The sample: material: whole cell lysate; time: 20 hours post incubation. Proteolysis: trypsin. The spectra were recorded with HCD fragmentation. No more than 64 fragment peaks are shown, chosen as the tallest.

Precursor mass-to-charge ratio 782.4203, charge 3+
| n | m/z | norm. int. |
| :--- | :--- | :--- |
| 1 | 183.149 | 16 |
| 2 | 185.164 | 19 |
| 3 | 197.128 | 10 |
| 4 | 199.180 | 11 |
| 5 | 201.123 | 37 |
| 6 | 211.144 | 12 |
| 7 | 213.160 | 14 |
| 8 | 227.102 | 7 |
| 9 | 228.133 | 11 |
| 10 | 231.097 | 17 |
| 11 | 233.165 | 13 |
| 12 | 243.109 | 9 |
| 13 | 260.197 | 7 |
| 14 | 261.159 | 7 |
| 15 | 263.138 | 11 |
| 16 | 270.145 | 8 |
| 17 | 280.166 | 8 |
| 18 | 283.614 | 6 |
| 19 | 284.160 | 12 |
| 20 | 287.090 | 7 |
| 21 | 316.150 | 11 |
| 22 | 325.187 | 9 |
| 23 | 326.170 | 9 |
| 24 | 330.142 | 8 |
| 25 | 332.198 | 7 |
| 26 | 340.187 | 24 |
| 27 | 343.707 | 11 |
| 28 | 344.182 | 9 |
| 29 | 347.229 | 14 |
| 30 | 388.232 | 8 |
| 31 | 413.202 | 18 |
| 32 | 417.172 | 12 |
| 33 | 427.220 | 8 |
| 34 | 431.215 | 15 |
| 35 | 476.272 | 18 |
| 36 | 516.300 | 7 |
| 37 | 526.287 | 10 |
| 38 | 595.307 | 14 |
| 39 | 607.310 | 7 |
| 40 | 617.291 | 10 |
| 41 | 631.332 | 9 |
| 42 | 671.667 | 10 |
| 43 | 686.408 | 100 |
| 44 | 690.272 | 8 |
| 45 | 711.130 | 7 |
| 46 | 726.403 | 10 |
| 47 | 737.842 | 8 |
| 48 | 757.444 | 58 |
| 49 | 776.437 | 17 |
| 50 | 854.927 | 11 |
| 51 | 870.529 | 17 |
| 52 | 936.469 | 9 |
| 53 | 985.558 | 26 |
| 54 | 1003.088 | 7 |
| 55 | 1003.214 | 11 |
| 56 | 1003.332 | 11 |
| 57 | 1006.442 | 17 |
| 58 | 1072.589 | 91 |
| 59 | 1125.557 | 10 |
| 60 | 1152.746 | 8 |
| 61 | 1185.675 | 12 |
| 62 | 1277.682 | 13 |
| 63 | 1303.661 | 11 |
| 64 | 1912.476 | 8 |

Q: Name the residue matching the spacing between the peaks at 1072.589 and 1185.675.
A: The separation is 113.086, consistent with leucine or isoleucine (L/I) at residue mass 113.084.

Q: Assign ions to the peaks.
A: y2 = 260.197 | y3 = 347.229 | y4 = 476.272 | y6 = 686.408 | y6²⁺ = 343.707 | y7 = 757.444 | y8 = 870.529 | y9 = 985.558 | y10 = 1072.589 | y11 = 1185.675 | b2 = 201.123 | b4 = 431.215 | b6 = 631.332 | b3-H2O = 284.160 | b4-H2O = 413.202 | b5-H2O = 526.287 | b7-H2O = 726.403 | int. PL-CO = 183.149 | int. PL = 211.144 | int. TE = 231.097 | int. NQ = 243.109 | int. ISD = 316.150 | int. LTE-H2O = 326.170 | int. SNQ = 330.142 | int. PLE = 340.187 | int. LTE = 344.182 | int. SSNQ = 417.172 | int. PLES = 427.220

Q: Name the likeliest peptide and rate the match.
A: SLTELSLSSNQISDIAPLESLK [confident, 99%]

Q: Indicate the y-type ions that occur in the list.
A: y2, y3, y4, y6, y7, y8, y9, y10 and y11.